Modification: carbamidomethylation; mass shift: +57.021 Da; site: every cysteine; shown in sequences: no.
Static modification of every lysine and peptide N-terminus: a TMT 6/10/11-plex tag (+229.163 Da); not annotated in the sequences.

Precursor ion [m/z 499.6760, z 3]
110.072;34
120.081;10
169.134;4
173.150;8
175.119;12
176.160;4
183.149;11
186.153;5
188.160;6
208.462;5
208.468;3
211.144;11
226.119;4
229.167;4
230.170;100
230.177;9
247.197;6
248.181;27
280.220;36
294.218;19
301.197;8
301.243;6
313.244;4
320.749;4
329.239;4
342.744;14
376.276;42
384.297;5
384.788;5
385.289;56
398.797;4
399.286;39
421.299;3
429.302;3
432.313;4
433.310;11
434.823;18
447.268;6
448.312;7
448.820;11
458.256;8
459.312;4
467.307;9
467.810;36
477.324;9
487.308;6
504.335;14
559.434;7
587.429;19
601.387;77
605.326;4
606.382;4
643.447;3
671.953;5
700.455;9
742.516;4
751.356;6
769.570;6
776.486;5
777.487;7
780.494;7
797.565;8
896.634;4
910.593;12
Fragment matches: y1 +K at 376.276 | y2 +Q at 504.335 | y3 +P at 601.387 | y3 2+ at 301.197 | y4 +V at 700.455 | y6 +PI at 910.593 | b1 +K at 587.429 | b1 2+ at 294.218 | b2 2+ +P at 342.744 | b3 +I at 797.565 | b3 2+ at 399.286 | b4 +V at 896.634 | b4 2+ at 448.820 | y2-NH3 at 487.308 | a1 at 559.434 | a3 at 769.570 | intact tag at 230.170
Likeliest peptide: KPIVPQK - 99%
Modified residues: only the fixed ones | Formula: C62[13C]12H128N13[15N]3O15 | Calculated monoisotopic mass: 1496.0059 Da | Error: +0.2 ppm | Matched intensity: 47% | Cleavages seen: 6 of 6 | Organism: Homo sapiens | Neutral mass: 1496.006 Da

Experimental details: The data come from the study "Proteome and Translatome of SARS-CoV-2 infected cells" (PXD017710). This one is from Homo sapiens. Conditions of this sample: run type: fraction series; material: cells; fraction: 8. Peptides were produced with trypsin as the protease. Acquired on Q Exactive HF with HCD.